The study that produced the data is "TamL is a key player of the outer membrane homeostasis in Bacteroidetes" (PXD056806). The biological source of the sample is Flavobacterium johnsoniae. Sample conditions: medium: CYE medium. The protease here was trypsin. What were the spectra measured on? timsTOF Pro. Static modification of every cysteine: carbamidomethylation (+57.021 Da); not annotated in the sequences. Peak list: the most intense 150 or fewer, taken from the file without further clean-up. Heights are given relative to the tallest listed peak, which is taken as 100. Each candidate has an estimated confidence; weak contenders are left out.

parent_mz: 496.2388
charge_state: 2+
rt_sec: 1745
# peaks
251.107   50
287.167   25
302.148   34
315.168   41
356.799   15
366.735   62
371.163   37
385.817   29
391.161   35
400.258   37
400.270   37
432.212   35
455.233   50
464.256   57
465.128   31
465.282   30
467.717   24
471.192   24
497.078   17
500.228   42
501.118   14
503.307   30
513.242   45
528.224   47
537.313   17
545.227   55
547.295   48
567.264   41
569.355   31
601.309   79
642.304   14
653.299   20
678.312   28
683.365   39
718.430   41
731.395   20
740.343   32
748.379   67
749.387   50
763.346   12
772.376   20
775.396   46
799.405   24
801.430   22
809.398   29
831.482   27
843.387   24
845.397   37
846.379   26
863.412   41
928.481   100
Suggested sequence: GADFHLGM(ox)K, 0.99
Calculated mass: 990.4593 Da; Intensity explained: 31%; Order taken from the database: G1-A2, L6-K9
Annotated peaks: 391.16 b4 | 400.26 y4-CH4SO | 432.21 y7++ | 464.26 y4 | 500.23 a5 | 528.22 b5 | 537.31 y5-CH4SO | 601.31 y5 | 748.38 y6 | 749.39 y6 isotope | 845.40 y7-H2O | 846.38 y7-NH3 | 863.41 y7